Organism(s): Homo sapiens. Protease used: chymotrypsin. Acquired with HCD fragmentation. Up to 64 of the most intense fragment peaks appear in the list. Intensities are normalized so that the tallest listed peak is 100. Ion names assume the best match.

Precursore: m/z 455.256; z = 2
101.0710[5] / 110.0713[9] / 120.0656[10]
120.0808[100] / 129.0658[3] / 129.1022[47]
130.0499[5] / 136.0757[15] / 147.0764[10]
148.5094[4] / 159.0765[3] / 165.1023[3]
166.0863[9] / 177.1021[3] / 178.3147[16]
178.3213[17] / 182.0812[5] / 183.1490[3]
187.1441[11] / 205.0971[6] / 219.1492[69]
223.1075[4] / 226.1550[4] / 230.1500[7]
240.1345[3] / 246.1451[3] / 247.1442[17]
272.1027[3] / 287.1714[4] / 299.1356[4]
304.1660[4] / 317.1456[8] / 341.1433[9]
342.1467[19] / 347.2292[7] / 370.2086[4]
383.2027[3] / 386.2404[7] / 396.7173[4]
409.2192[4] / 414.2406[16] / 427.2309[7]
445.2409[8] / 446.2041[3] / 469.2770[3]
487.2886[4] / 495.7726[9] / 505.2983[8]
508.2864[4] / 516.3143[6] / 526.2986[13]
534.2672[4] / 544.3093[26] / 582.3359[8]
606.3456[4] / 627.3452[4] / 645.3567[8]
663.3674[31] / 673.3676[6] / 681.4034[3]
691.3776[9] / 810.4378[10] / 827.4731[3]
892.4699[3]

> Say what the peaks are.
120.07	y1
120.08	imm. F
159.08	int. GT
177.10	int. FG-CO
205.10	int. FG
219.15	a2
230.15	int. TK
247.14	b2
287.17	int. GTK
304.17	b3
317.15	int. GTGT
347.23	y3
386.24	int. GTKV
396.72	y8-H2O++
487.29	y5-H2O
505.30	y5
606.35	y6
645.36	y7-H2O
663.37	y7
673.37	b7-H2O
691.38	b7
810.44	y8

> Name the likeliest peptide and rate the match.
VFGTGTKVT (0.99)

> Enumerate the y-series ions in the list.
y1, y3, y5, y6, y7 and y8.

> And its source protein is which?
Immunoglobulin lambda-1 light chain (P0DOX8), residues 100 to 108; the same sequence is also encoded elsewhere (other genes: 2).

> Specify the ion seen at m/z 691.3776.
The peak at m/z 691.3776 belongs to b7, i.e. the first 7 residues (VFGTGTK), charge 1+.

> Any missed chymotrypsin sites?
1 left uncut: after F2.